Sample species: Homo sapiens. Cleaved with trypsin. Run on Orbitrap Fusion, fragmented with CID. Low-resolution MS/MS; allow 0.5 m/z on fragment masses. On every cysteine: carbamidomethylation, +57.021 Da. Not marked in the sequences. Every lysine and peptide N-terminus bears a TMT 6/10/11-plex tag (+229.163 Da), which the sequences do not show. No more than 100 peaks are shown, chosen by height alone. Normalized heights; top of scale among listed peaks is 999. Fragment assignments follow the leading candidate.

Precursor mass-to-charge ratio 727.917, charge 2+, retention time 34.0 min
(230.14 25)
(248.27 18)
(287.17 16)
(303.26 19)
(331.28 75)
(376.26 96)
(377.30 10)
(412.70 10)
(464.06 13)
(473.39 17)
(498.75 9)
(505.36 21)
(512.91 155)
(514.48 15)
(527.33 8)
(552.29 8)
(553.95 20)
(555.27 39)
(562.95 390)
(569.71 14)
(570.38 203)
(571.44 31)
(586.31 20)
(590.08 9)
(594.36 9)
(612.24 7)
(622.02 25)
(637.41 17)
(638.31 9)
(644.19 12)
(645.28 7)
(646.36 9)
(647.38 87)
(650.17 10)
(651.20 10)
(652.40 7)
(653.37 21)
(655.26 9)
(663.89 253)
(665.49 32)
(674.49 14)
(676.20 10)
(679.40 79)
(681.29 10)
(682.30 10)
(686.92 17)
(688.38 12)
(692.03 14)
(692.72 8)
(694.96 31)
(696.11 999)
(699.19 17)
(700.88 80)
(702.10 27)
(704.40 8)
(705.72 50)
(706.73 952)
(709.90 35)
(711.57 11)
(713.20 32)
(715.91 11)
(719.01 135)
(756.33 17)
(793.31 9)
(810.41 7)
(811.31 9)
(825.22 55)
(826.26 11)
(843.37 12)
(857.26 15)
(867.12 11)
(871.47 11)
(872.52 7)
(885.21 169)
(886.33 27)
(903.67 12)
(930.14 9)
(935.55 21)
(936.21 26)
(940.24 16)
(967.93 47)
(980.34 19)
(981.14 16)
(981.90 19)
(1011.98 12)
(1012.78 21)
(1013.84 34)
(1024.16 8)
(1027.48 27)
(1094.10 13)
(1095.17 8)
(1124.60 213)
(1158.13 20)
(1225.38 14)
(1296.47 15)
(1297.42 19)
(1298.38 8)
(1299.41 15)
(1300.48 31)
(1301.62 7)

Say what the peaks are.
b1	331.28
y1	376.26
y1 isotope	377.30
y8-H2O++	505.36
y9++	562.95
y3	570.38
y3 isotope	571.44
prec-H2O++	719.01
y8	1027.48
y9	1124.60

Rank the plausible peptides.
TPPSSGEPPK [very strong, 99%]

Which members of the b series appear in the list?
b1.